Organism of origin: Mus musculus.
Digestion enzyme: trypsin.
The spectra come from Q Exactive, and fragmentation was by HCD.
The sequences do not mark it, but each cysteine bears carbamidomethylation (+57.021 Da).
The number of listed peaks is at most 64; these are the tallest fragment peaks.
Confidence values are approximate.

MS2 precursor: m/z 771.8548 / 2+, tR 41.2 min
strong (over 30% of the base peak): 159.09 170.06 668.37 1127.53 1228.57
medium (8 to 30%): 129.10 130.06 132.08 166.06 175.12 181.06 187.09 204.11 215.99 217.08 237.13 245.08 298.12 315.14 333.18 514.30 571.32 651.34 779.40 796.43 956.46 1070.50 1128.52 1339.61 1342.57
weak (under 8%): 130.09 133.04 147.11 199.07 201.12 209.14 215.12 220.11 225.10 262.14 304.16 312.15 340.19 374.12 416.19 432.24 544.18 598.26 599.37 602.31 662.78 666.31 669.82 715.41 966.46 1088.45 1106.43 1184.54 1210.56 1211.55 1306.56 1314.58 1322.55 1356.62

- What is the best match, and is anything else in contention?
  1. WQTGNCQPGPLER, 0.90

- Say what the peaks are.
  133.04: immonium C(cam), 159.09: immonium W, 175.12: y1, 298.12: b2-NH3, 304.16: y2, 315.14: b2, 340.19: PLE internal, 416.19: b3, 514.30: y4, 571.32: y5, 651.34: y6-NH3, 668.37: y6, 669.82: y12-H2O^2, 779.40: y7-NH3, 796.43: y7, 956.46: y8, 1070.50: y9, 1127.53: y10, 1210.56: y11-H2O, 1211.55: y11-NH3, 1228.57: y11, 1339.61: y12-NH3, 1356.62: y12

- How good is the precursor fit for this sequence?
  With a calculated m/z of 771.8595, the error comes to -6.1 ppm.

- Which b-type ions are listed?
  b2 and b3.